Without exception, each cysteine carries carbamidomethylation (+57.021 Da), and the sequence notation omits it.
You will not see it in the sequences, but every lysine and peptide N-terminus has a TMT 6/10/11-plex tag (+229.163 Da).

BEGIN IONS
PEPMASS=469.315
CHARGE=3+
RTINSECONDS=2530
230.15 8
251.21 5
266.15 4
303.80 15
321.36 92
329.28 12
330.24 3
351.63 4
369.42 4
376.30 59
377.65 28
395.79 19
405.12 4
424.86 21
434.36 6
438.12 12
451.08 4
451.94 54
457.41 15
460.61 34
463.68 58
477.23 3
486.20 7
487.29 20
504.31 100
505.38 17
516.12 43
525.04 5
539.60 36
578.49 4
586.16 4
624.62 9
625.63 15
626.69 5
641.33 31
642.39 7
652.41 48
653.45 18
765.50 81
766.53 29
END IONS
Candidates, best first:
1. VPLLLHQK 99%
Modifications: only the fixed ones | Share of listed intensity explained: 78% | Bonds covered: 6 of 7 | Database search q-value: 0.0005 | Taxon: Homo sapiens | Residues the ladder does not order: P2-L3
Ion assignments: y3 2+ at 321.36 | b1 at 329.28 | y1 at 376.30 | y4 2+ at 377.65 | y5 2+ at 434.36 | b6 2+ at 451.94 | precursor-H2O 3+ at 463.68 | y2-NH3 at 487.29 | y2 at 504.31 | y2 13C at 505.38 | b7 2+ at 516.12 | y7 2+ at 539.60 | y3 at 641.33 | y3 13C at 642.39 | b4 at 652.41 | b4 13C at 653.45 | b5 at 765.50 | b5 13C at 766.53

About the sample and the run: Species of origin: Homo sapiens. Doxycycline-induced AT1R-APEX cells, biotin-phenol/H2O2 labeling, TCA precipitation, streptavidin enrichment, LysC/trypsin on-bead digestion, SL-TMT labeling and pooling, Sep-Pak C18; Orbitrap Fusion / Fusion Lumos LC-MS/MS. Sample details: material: cells (streptavidin-enriched proximity-labeled proteins); genotype: doxycycline-inducible AT1R-APEX overexpression; extract: biotin-streptavidin enrichment; method: TMT multiplexed labeling, Orbitrap. For digestion, trypsin was used. Precursor fragmentation: CID. Low-resolution MS/MS; allow 0.5 m/z on fragment masses.